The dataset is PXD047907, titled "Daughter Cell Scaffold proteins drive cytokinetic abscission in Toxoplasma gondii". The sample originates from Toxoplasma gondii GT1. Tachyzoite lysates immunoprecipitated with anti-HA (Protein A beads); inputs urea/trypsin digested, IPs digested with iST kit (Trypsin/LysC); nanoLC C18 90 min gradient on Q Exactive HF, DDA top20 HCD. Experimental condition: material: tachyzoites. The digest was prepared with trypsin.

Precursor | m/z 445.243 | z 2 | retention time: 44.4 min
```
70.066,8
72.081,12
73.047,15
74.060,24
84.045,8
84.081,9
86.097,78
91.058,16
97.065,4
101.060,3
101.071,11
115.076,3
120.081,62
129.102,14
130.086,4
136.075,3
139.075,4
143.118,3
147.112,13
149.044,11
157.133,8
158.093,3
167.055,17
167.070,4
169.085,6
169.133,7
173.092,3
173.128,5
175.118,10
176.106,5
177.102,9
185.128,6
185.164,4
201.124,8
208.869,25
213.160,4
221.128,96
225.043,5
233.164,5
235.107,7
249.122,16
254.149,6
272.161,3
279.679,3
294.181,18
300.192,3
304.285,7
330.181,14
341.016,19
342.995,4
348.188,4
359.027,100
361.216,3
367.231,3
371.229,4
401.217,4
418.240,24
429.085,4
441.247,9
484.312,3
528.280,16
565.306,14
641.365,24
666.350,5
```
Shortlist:
1. TFLSFFK	firm, 99%
Modifications: none
Elemental formula: C46H64N8O10
Matched intensity: 49%
Bond coverage: 5 of 6
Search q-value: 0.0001
From protein: Pyrophosphate--fructose 6-phosphate 1-phosphotransferase (TGGT1_226960, A0A125YKV5)
Position in protein: 2-8
Explained peaks: a1 (74.060) | Imm-K-NH3 (84.081) | Imm-L/I (86.097) | Imm-F (120.081) | y1-H2O (129.102) | y1-NH3 (130.086) | y1 (147.112) | internal-LS-CO (173.128) | internal-LS (201.124) | a2 (221.128) | internal-SF (235.107) | b2 (249.122) | y2 (294.181) | internal-FLS-H2O (330.181) | internal-FLS (348.188) | y3 (441.247) | y4 (528.280) | y5 (641.365)